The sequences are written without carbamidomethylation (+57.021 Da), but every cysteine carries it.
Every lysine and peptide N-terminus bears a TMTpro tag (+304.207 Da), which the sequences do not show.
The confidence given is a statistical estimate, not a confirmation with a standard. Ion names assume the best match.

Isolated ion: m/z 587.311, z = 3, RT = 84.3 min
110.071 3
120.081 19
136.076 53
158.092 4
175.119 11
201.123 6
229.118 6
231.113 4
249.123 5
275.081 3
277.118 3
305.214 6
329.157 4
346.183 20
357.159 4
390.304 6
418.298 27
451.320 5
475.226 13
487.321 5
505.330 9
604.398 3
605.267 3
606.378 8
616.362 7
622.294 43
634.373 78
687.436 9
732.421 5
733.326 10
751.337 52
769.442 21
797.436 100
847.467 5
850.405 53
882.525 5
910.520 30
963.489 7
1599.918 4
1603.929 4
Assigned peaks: {"175.12": "y1 +R", "346.18": "y3 +GN", "475.23": "y4 +E", "622.29": "y5 +F", "751.34": "y6 +E", "850.41": "y7 +V", "963.49": "y8 +I", "418.30": "b1 +I", "505.33": "b2 +S", "634.37": "b3 +E", "797.44": "b4 +Y", "910.52": "b5 +I", "158.09": "y1-NH3", "329.16": "y3-NH3", "605.27": "y5-NH3", "733.33": "y6-H2O", "487.32": "b2-H2O", "616.36": "b3-H2O", "390.30": "a1", "606.38": "a3", "769.44": "a4", "882.53": "a5", "201.12": "internal VE-CO", "229.12": "internal VE", "249.12": "internal EF-CO", "277.12": "internal EF", "120.08": "imm F", "136.08": "imm Y", "305.21": "intact tag"}
Proposed peptide: ISEYIVEFEGNR
Confidence in the match: 0.99
Not ruled out: nothing close
Modifications: only the fixed ones | Formula: C73[13C]7H123N17[15N]2O25 | Monoisotopic mass: 1758.9113 Da | Intensity explained: 93% | Cleavages seen: 10 of 11

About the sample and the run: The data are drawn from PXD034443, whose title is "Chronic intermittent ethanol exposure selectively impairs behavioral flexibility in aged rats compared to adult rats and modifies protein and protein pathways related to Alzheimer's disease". The sample was sourced from Rattus norvegicus. Conditions of this sample: material: hippocampus; time: aged (70 weeks old at start); tmt mix: ethanol gavage and water gavage rats; fraction: 22. Peptides were generated by digestion with trypsin. Acquisition instrument: Q Exactive HF.